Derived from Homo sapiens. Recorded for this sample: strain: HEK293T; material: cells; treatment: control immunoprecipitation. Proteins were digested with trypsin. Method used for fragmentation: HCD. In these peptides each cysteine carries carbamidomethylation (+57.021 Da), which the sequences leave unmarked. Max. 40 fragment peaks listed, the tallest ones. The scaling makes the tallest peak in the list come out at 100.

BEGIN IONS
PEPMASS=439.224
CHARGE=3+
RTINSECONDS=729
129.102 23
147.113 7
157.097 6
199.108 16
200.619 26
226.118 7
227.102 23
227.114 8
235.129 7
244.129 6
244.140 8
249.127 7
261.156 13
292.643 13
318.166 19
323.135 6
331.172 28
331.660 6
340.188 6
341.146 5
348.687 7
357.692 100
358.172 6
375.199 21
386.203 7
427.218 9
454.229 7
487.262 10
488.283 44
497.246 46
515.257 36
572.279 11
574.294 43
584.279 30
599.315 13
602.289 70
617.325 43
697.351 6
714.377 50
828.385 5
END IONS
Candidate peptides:
1. SRSPSSPELNNK (99%)
Mods: none | Molecular formula: C53H90N18O21 | Calculated monoisotopic mass: 1314.6528 Da | Share of listed intensity explained: 88% | Bond coverage: 9 of 11 | Source protein: Serine/arginine repetitive matrix protein 2 (SRRM2, Q9UQ35) | Protein positions: 1497-1508 | Order taken from the database: S1-R2, P4-S5
Peak assignments:
129.102	y1-H2O
147.113	y1
199.108	internal PE-CO
227.102	internal PE
227.114	b2-NH3
244.129	y2-NH3
244.140	b2
249.127	b5-H2O(2+)
261.156	y2
292.643	b6-H2O(2+)
331.172	b3
340.188	internal PEL
348.687	y6-H2O(2+)
357.692	y6(2+)
358.172	y3-NH3
375.199	y3
427.218	internal SPEL
454.229	internal PELN
487.262	a5
488.283	y4
497.246	b5-H2O
515.257	b5
574.294	a6
584.279	b6-H2O
599.315	y5-H2O
602.289	b6
617.325	y5
697.351	y6-NH3
714.377	y6
828.385	b8